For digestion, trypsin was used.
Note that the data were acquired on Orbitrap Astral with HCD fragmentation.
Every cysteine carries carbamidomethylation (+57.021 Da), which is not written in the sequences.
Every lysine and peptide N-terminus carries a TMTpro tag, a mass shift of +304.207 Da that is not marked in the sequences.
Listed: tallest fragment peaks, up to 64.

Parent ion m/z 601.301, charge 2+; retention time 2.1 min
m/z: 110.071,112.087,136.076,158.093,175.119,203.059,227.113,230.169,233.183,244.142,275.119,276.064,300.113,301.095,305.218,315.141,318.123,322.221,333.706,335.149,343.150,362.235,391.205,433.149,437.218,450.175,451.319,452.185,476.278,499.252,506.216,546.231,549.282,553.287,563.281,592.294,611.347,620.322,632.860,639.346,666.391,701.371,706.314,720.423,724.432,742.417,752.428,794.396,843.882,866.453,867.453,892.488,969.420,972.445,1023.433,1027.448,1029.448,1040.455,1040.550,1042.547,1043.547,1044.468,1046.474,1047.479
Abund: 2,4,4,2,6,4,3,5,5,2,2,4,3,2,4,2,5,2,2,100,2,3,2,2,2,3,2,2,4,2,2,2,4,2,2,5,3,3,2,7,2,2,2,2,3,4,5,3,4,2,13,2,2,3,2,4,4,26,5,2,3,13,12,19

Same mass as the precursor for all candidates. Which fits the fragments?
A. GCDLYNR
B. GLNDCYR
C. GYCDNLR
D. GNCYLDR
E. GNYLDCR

It is E, GNYLDCR. The counts of b and y ions that match are 2 for A, 2 for B, 2 for C, 3 for D and 8 for E.

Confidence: 0.99
Labelled peaks:
112.087: imm R-NH3
136.076: imm Y
158.093: y1-NH3
175.119: y1
276.064: int. DC
318.123: y2-NH3
335.149: y2
362.235: b1
433.149: y3-NH3
450.175: y3
476.278: b2
546.231: y4-NH3
592.294: p-H2O^2
611.347: a3
639.346: b3
724.432: a4
752.428: b4
867.453: b5